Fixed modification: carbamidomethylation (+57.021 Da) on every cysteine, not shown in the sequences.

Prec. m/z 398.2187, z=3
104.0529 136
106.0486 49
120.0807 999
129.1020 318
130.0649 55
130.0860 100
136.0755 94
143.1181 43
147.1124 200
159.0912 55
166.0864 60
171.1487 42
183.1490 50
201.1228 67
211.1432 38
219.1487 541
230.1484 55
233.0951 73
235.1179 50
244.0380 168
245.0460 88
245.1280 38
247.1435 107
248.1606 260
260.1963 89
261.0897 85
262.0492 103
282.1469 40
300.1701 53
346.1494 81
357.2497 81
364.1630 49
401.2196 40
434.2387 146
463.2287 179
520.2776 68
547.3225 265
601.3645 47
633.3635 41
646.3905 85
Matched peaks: 104.0529 immonium M, 129.1020 y1-H2O, 130.0860 y1-NH3, 147.1124 y1, 235.1179 b2, 260.1963 y2, 346.1494 b3-H2O, 364.1630 b3, 463.2287 b4, 520.2776 y4, 633.3635 y5
Rank 1: HPEVPLMEIK
ID confidence: high, 99%
Could also be: none in contention
Modifications: none | Precursor error: +1.7 ppm | Intensity explained: 25% | Bond coverage: 7 of 9 | Precursor neutral mass: 1191.634 Da | Residues whose order the peaks leave open: H1-P2, M7-E8

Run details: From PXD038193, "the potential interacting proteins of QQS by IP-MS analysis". This sample is of Arabidopsis thaliana origin. Experimental condition: material: anthers; time: flower stage 12-15; genotype: QQS overexpression (35S:QQS-GFP); extract: anti-GFP immunoprecipitation. The proteins had been digested by trypsin. Spectra were acquired by HCD fragmentation; the instrument was LTQ.